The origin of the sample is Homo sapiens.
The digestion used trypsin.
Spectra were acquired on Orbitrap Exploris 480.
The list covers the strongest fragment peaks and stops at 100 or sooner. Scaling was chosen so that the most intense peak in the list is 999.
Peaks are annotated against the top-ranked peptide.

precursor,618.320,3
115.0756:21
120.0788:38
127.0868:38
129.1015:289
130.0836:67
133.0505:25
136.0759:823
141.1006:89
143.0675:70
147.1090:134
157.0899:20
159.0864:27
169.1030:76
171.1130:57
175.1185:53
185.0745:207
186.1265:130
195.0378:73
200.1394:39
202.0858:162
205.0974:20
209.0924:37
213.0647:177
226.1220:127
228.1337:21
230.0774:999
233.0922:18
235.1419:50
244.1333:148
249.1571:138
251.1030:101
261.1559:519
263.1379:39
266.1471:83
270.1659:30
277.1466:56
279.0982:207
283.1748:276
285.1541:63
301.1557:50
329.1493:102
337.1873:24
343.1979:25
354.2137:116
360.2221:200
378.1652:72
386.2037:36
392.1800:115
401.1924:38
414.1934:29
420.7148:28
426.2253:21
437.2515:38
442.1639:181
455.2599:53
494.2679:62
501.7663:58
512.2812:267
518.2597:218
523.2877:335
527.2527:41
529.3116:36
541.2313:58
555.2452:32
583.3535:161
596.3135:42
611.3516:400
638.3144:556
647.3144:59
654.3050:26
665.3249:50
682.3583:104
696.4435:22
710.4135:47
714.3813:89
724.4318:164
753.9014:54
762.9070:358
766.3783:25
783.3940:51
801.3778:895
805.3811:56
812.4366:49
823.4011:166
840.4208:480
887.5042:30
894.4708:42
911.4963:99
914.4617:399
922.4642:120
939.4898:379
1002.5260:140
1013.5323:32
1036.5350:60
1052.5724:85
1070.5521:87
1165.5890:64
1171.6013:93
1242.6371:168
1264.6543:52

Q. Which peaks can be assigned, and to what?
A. 230.0774 -> b2, 801.3778 -> y6, 136.0759 -> Y immonium, 638.3144 -> y5, 261.1559 -> y2, 840.4208 -> b8, 611.3516 -> int(PK[+57.0215]ATGV), 914.4617 -> y7, 939.4898 -> b9, 762.9070 -> y13²⁺, 523.2877 -> y4, 129.1015 -> y1-H2O, 283.1748 -> int(PK[+57.0215]), 512.2812 -> int(PK[+57.0215]ATG), 279.0982 -> int(YD), 360.2221 -> y3, 442.1639 -> int(YDY), 1242.6371 -> y11, 823.4011 -> b8-NH3, 922.4642 -> b9-NH3, 354.2137 -> int(PK[+57.0215]A), 392.1800 -> int(LYD), 682.3583 -> b6, 329.1493 -> b3, 251.1030 -> int(YD-CO), 911.4963 -> a9, 1171.6013 -> y10, 714.3813 -> y12²⁺, 1070.5521 -> y9, 1052.5724 -> b10, 378.1652 -> int(DYV), 541.2313 -> int(YDYV), 753.9014 -> y13-H2O²⁺, 455.2599 -> int(PK[+57.0215]AT), 783.3940 -> b7, 665.3249 -> b6-NH3, 235.1419 -> int(YV-CO), 812.4366 -> y14²⁺, 263.1379 -> int(YV), 401.1924 -> y6²⁺, 1013.5323 -> y8, 555.2452 -> int(LYDY), 420.7148 -> b8²⁺, 766.3783 -> b7-NH3, 343.1979 -> y3-NH3

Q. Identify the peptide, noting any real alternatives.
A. {"DNVPK[+57.0215]ATGVLYDYVNK": 0.90}